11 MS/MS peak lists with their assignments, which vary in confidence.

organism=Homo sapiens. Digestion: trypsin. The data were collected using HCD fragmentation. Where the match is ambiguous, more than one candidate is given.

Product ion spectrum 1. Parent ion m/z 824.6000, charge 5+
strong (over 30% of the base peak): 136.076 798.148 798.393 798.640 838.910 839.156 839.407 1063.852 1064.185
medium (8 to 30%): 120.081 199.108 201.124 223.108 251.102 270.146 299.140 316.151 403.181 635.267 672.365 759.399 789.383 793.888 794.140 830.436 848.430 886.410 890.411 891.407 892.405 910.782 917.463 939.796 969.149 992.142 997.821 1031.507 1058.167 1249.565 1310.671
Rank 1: SSLDLSYYPTSSSTSFMSSSSSSSSWLTRRAIRPENR selected as M+1, 60%; alternatively something unlisted, 40%
Observed mass: 4117.964 Da (M+1 peak)
Annotated peaks: 120.081 [imm(F)]; 136.076 [imm(Y)]; 270.146 [b3-18]; 403.181 [b4]; 910.782 [y24^3]; 939.796 [y25^3]; 997.821 [y27^3]; 1031.507 [y28^3]; 1063.852 [y29^3]; 1064.185 [y29^3 M+1]

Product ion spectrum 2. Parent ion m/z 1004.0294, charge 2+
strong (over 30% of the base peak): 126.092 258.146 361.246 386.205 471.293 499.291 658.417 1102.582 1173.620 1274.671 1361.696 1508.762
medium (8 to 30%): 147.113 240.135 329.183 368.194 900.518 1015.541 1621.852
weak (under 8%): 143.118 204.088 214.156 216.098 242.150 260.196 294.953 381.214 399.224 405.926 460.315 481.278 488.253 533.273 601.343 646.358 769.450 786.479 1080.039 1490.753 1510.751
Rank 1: [+42.0106]-KSQIFSTASDNQPTVTIK, 98%
Error: +6.1 ppm | Species: Homo sapiens | Observed mass: 2006.044 Da
Annotated peaks: 143.118 [a1]; 147.113 [y1]; 214.156 [QI-28 internal]; 216.098 [SQ internal]; 240.135 [b2-18]; 242.150 [QI internal]; 258.146 [b2]; 260.196 [y2]; 329.183 [SQI internal]; 361.246 [y3]; 368.194 [b3-18]; 386.205 [b3]; 399.224 [PTVT internal]; 460.315 [y4]; 471.293 [a4]; 481.278 [b4-18]; 499.291 [b4]; 646.358 [b5]; 658.417 [y6]; 769.450 [y7-17]; 786.479 [y7]; 900.518 [y8]; 1015.541 [y9]; 1102.582 [y10]; 1173.620 [y11]; 1274.671 [y12]; 1361.696 [y13]; 1490.753 [y14-18]; 1508.762 [y14]; 1621.852 [y15]

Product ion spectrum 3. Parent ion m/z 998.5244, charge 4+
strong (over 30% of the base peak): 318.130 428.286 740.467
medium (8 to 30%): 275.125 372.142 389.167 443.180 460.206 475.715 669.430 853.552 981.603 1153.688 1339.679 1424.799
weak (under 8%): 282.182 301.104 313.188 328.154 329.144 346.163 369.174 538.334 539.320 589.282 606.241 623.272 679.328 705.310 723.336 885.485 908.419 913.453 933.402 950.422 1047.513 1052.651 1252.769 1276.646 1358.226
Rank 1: [+43.0058]-HHAAYVNNLNVTEEKYQEALAKGDVTAQIALQPALK, 90%
Error: +2.1 ppm | Species: Homo sapiens | Observed mass: 3990.068 Da
Annotated peaks: 282.182 [PAL internal]; 313.188 [AQI internal]; 318.130 [b2]; 329.144 [QEA internal]; 389.167 [b3]; 428.286 [y4]; 460.206 [b4]; 475.715 [b8^2]; 539.320 [y5-17]; 589.282 [b10^2]; 623.272 [b5]; 669.430 [y6]; 740.467 [y7]; 853.552 [y8]; 933.402 [b8-17]; 950.422 [b8]; 981.603 [y9]; 1052.651 [y10]; 1153.688 [y11]; 1252.769 [y12]; 1358.226 [y25^2]; 1424.799 [y14]

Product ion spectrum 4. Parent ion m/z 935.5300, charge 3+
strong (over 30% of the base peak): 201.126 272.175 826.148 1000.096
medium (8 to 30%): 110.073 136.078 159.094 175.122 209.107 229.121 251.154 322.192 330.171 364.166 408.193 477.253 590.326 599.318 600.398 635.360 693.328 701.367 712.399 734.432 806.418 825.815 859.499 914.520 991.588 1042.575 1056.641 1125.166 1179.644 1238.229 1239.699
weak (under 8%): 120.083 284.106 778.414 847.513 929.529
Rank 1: DLTPEHLPLLRNILHQGQEAILQR, 90%
Error: +8.0 ppm | Species: Homo sapiens | Observed mass: 2803.568 Da
Annotated peaks: 110.073 [imm(H)]; 175.122 [y1]; 201.126 [a2]; 229.121 [b2]; 251.154 [HL internal]; 330.171 [b3]; 364.166 [PEH internal]; 477.253 [PEHL internal]; 590.326 [y10^2]; 600.398 [y5]; 693.328 [b6]; 806.418 [b7]; 825.815 [y21^3]; 826.148 [y21^3 M+1]; 859.499 [y22^3]; 914.520 [y8]; 929.529 [parent-18^3]; 991.588 [y17-17^2]; 1000.096 [y17^2]; 1042.575 [y9]; 1056.641 [y18^2]; 1125.166 [y19^2]; 1179.644 [y10]; 1238.229 [y21^2]

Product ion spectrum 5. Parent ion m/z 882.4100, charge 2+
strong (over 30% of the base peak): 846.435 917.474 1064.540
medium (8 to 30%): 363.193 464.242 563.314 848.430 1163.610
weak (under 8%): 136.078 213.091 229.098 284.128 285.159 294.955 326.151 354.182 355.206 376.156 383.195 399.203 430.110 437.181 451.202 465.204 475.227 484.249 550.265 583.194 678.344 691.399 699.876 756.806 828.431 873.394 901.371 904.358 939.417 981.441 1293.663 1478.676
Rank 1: [+42.0106]-LGNNC[+57.0215]VFAPADVTSEK, 99%
Error: -8.0 ppm | Species: Homo sapiens | Observed mass: 1762.805 Da
Annotated peaks: 229.098 [NN internal]; 284.128 [PAD internal]; 363.193 [y3]; 464.242 [y4]; 484.249 [PADVT internal]; 563.314 [y5]; 678.344 [y6]; 828.431 [y8-18]; 846.435 [y8]; 917.474 [y9]; 1064.540 [y10]; 1163.610 [y11]

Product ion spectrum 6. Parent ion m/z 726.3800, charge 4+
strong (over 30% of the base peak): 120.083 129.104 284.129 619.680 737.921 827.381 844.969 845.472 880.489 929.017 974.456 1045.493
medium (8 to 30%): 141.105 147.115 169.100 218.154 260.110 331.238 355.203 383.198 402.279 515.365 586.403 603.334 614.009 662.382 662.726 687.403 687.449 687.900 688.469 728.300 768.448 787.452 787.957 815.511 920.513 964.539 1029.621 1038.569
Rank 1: [+42.0106]-KLGNNC[+57.0215]VFAPADVTSEKDVQTALALAK, 95%
Error: +0.1 ppm | Species: Homo sapiens | Observed mass: 2901.491 Da
Annotated peaks: 120.083 [imm(F)]; 129.104 [y1-18]; 141.105 [AP-28 internal]; 147.115 [y1]; 169.100 [AP internal]; 218.154 [y2]; 260.110 [C[+57.0215]V internal]; 284.129 [PAD internal]; 331.238 [y3]; 383.198 [PADV internal]; 402.279 [y4]; 515.365 [y5]; 586.403 [y6]; 619.680 [y18^3]; 687.403 [y13^2]; 687.449 [y7]; 687.900 [y13^2 M+1]; 737.921 [y14^2]; 787.452 [y15^2]; 787.957 [y15^2 M+1]; 815.511 [y8]; 844.969 [y16^2]; 845.472 [y16^2 M+1]; 880.489 [y17^2]; 920.513 [y18-17^2]; 929.017 [y18^2]; 964.539 [y19^2]; 1029.621 [y10]

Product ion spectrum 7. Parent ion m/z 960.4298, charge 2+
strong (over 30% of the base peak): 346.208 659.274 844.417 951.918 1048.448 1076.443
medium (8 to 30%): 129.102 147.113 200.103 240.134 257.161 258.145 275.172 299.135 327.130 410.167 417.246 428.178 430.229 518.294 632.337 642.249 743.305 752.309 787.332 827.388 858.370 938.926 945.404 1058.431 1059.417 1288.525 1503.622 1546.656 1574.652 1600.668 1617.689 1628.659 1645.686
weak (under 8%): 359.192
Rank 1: [+43.0058]-ERNTDQASMPDNTAAQK, 99%
Error: +0.6 ppm | Observed mass: 1918.845 Da
Annotated peaks: 129.102 [y1-18]; 147.113 [y1]; 200.103 [QA internal]; 257.161 [y2-18]; 258.145 [y2-17]; 275.172 [y2]; 327.130 [PDN internal]; 346.208 [y3]; 417.246 [y4]; 428.178 [PDNT internal]; 518.294 [y5]; 632.337 [y6]; 642.249 [b5-17]; 659.274 [b5]; 743.305 [b13-18^2]; 752.309 [b13^2]; 787.332 [b6]; 827.388 [y8-17]; 844.417 [y8]; 858.370 [b7]; 945.404 [b8]; 951.918 [parent-17^2]; 1048.448 [a9]; 1058.431 [b9-18]; 1059.417 [b9-17]; 1076.443 [b9]; 1288.525 [b11]; 1503.622 [b13]; 1546.656 [a14]; 1574.652 [b14]; 1617.689 [a15]; 1628.659 [b15-17]; 1645.686 [b15]

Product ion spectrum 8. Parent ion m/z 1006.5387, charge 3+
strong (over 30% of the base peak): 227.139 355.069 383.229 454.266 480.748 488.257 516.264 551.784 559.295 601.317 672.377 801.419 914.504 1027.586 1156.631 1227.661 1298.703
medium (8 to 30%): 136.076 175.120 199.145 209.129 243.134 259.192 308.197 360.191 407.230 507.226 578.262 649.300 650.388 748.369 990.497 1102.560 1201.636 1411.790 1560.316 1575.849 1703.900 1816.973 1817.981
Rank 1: [+42.0106]-ISVGAPVYMAAVIEYLAAEILELAGNAAR, 99%
Error: -0.0 ppm | Species: Homo sapiens | Observed mass: 3016.594 Da
Annotated peaks: 136.076 [imm(Y)]; 175.120 [y1]; 243.134 [b2]; 360.191 [PVY internal]; 488.257 [y5]; 559.295 [y6]; 672.377 [y7]; 801.419 [y8]; 914.504 [y9]; 1027.586 [y10]; 1102.560 [b11]; 1156.631 [y11]; 1201.636 [b12]; 1227.661 [y12]; 1298.703 [y13]; 1411.790 [y14]; 1703.900 [y16]; 1816.973 [y17]; 1817.981 [y17 M+1]

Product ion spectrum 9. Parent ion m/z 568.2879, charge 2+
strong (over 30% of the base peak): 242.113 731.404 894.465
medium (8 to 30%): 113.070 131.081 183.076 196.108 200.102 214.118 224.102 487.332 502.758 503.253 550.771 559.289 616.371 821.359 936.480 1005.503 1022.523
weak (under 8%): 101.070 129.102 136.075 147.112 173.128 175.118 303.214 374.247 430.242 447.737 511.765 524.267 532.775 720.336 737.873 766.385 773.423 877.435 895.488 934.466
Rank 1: [+42.0106]-AQYDELARK, 99%
Error: -5.0 ppm | Species: Homo sapiens | Observed mass: 1134.561 Da
Annotated peaks: 101.070 [imm(Q)]; 129.102 [y1-18]; 136.075 [imm(Y)]; 147.112 [y1]; 214.118 [a2]; 224.102 [b2-18]; 242.113 [b2]; 303.214 [y2]; 374.247 [y3]; 447.737 [y7^2]; 487.332 [y4]; 502.758 [y8-18^2]; 503.253 [y8-17^2]; 511.765 [y8^2]; 559.289 [parent-18^2]; 616.371 [y5]; 731.404 [y6]; 877.435 [y7-17]; 894.465 [y7]; 1005.503 [y8-17]; 1022.523 [y8]

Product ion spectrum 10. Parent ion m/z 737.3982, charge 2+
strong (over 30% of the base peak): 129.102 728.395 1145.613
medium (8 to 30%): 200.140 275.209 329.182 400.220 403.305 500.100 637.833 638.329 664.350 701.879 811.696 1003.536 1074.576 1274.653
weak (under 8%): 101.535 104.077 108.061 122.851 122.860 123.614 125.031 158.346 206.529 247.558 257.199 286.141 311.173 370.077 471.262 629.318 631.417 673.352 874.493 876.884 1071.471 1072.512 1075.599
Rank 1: AKEAAEQDVEKKK, 99%
Error: -1.1 ppm | Species: Homo sapiens | Observed mass: 1472.782 Da
Annotated peaks: 129.102 [y1-18]; 200.140 [b2]; 257.199 [y2-18]; 275.209 [y2]; 311.173 [b3-18]; 329.182 [b3]; 400.220 [b4]; 403.305 [y3]; 471.262 [b5]; 629.318 [y11-17^2]; 631.417 [y5]; 637.833 [y11^2]; 664.350 [b12^2]; 701.879 [y12^2]; 728.395 [parent-18^2]; 874.493 [y7]; 1003.536 [y8]; 1074.576 [y9]; 1145.613 [y10]; 1274.653 [y11]

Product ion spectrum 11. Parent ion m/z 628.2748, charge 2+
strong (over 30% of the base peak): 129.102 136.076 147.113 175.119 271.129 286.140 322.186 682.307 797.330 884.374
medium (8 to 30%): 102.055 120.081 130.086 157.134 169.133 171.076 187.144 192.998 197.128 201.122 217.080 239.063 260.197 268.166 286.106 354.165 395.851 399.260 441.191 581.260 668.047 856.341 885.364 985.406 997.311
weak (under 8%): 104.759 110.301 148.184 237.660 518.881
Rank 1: [+42.0106]-DITSDTSGDFR, 99%
Error: -1.1 ppm | Species: Homo sapiens | Observed mass: 1254.535 Da
Annotated peaks: 120.081 [imm(F)]; 175.119 [y1]; 217.080 [DT internal]; 271.129 [b2]; 322.186 [y2]; 354.165 [b3-18]; 441.191 [b4-18]; 581.260 [y5]; 682.307 [y6]; 797.330 [y7]; 884.374 [y8]; 985.406 [y9]